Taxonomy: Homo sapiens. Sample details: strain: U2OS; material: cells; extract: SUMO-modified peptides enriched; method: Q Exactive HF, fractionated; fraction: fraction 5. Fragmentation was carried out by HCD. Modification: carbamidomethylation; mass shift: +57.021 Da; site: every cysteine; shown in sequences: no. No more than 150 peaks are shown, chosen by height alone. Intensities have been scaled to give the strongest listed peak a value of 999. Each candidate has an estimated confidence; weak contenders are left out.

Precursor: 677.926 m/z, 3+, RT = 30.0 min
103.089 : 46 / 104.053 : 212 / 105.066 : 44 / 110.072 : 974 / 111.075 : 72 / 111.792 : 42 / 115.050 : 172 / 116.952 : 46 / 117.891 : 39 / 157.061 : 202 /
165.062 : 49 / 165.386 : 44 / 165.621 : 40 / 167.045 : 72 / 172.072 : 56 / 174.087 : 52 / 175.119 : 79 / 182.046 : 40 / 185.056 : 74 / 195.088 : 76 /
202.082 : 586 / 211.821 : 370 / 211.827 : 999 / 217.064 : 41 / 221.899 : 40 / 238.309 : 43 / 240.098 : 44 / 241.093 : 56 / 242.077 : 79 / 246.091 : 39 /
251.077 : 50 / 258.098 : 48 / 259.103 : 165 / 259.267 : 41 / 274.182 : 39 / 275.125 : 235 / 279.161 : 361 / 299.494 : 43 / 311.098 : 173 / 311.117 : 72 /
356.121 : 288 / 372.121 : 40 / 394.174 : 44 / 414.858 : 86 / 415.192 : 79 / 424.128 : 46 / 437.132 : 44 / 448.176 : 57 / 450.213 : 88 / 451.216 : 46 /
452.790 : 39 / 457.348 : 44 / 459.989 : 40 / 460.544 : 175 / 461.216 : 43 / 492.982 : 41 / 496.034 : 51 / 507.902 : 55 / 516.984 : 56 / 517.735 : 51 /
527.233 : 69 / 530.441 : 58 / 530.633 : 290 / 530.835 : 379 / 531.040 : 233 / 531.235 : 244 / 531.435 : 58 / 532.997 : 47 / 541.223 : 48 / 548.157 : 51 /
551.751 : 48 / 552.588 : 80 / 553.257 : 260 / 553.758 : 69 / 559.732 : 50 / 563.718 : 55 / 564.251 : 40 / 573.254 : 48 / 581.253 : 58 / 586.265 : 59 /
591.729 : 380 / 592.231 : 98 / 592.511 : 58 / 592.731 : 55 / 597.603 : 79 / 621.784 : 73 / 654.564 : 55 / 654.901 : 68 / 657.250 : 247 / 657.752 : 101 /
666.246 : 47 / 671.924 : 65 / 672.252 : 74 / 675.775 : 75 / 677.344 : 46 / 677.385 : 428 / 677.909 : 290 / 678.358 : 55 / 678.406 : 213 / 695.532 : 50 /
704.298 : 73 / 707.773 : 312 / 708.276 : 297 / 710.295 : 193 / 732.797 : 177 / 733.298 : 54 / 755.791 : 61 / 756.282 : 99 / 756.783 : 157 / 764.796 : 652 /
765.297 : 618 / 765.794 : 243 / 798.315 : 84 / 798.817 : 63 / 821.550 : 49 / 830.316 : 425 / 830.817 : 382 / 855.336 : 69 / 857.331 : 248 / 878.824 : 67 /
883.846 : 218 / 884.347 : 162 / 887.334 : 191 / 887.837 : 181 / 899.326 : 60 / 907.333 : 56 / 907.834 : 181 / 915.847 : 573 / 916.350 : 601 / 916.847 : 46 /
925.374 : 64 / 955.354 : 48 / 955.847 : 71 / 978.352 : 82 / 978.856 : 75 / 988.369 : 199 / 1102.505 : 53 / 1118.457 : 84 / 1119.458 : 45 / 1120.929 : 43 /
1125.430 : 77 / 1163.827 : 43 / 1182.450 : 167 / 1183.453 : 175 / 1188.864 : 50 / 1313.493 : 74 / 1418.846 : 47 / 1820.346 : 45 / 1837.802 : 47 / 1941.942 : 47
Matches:
  SNGNMNTMGHMM[+15.9949]EMMGSR (almost certain)
Mods: oxidation on M12
Calculated monoisotopic mass: 2030.7559 Da
Backbone bonds with an ion: 14 of 17
Organism: Homo sapiens
Stretches of unproven order: S1-N2, M15-S17
Marked peaks:
- imm. H, 110.072
- y13++, 764.796
- y13++ 13C, 765.297
- y16++ 13C, 916.350
- b2, 202.082
- y16++, 915.847
- y14++, 830.316
- y14++ 13C, 830.817
- y10++, 591.729
- y12++, 707.773
- y12++ 13C, 708.276
- b4-NH3, 356.121
- y7, 857.331
- y11++, 657.250
- y13++ 13C2, 765.794
- y16-CH4SO++, 883.846
- imm. M, 104.053
- y8, 988.369
- y6, 710.295
- y15++, 887.334
- y15++ 13C, 887.837
- y13-CH4SO++, 732.797
- y10 13C, 1183.453
- y10, 1182.450
- b3, 259.103
- y16-CH4SO++ 13C, 884.347
- y13-NH3++ 13C, 756.783
- y11++ 13C, 657.752
- y13-NH3++, 756.282
- y10++ 13C, 592.231
- y4, 450.213
- y10-CH4SO, 1118.457
- y14-CH4SO++, 798.315
- b3-NH3, 242.077
- y1, 175.119
- y9, 1125.430
- internal GH, 195.088
- y12-CH4SO++, 675.775
- b2-NH3, 185.056
- y11, 1313.493
- imm. H 13C, 111.075
- y15-CH4SO++, 855.336
- y15-NH3++, 878.824
- parent-H2O+++, 671.924
- y14-CH4SO++ 13C, 798.817
- y13-H2O++, 755.791
- y5, 581.253
- internal NG, 172.072
- b9, 907.333
- b3-H2O, 241.093
- y10++ 13C2, 592.731
- y13-CH4SO++ 13C, 733.298
- a2, 174.087
- y10-CH4SO++, 559.732
- y16++ 13C2, 916.847
- y4 13C, 451.216
- y10-CH4SO 13C, 1119.458
- internal NM, 246.091